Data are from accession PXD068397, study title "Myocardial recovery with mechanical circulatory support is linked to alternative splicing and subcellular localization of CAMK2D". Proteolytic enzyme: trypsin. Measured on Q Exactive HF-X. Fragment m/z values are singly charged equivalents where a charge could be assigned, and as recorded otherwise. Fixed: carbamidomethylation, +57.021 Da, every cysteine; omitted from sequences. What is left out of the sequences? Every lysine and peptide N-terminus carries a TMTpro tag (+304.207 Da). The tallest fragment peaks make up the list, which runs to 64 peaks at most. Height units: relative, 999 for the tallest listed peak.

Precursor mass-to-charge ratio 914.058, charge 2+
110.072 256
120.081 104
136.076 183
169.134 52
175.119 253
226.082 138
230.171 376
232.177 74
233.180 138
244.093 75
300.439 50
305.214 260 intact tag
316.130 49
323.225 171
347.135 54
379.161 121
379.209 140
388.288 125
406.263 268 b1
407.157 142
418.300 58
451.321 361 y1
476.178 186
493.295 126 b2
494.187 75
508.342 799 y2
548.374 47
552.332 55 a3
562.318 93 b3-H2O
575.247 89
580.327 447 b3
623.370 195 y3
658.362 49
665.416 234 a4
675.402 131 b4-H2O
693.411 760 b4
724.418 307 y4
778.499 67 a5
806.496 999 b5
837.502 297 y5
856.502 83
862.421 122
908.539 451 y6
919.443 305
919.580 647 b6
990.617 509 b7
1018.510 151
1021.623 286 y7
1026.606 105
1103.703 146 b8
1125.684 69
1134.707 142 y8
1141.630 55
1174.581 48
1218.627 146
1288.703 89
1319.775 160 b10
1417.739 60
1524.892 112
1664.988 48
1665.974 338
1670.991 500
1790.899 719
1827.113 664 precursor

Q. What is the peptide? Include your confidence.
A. TSSIIIALTDGK
Confidence in the match: 99%
Lower-ranked matches: n/a